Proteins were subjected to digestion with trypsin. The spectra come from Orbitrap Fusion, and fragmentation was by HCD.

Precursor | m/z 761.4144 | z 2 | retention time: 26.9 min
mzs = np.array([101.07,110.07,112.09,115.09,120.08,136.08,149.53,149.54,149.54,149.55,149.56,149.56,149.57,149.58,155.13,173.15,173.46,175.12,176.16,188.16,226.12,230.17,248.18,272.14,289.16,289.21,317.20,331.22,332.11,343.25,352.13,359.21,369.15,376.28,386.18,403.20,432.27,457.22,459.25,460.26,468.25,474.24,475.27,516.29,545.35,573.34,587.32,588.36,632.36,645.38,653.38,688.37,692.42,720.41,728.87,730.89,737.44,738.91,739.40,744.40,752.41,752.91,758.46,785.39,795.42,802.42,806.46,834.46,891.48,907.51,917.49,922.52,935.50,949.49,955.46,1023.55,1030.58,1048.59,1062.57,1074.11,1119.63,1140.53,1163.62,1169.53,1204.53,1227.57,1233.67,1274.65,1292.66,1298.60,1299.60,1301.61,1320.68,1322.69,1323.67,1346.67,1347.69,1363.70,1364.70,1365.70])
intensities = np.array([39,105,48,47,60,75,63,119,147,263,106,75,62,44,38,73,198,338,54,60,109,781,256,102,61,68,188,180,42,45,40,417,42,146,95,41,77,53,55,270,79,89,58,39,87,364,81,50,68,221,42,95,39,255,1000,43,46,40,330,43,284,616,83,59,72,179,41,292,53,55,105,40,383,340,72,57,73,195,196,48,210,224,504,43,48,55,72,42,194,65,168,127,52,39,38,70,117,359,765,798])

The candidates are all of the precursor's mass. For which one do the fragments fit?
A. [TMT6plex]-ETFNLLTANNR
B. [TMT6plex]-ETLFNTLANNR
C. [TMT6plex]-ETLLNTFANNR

The answer is B, [TMT6plex]-ETLFNTLANNR.

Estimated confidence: almost certain
Ions assigned: 175.12 y1; 289.16 y2; 403.20 y3; 474.24 y4; 587.32 y5; 688.37 y6; 802.42 y7; 949.49 y8; 1062.57 y9; 1163.62 y10; 359.21 b1; 460.26 b2; 573.34 b3; 720.41 b4; 834.46 b5; 935.50 b6; 1048.59 b7; 1119.63 b8; 1233.67 b9; 272.14 y2-NH3; 386.18 y3-NH3; 457.22 y4-NH3; 785.39 y7-NH3; 917.49 b6-H2O; 1030.58 b7-H2O; 331.22 a1; 432.27 a2; 545.35 a3; 692.42 a4; 806.46 a5; 907.51 a6; 752.41 prec-H2O^2+; 752.91 prec-NH3^2+; 112.09 Imm-R-NH3; 120.08 Imm-F; 230.17 tag ion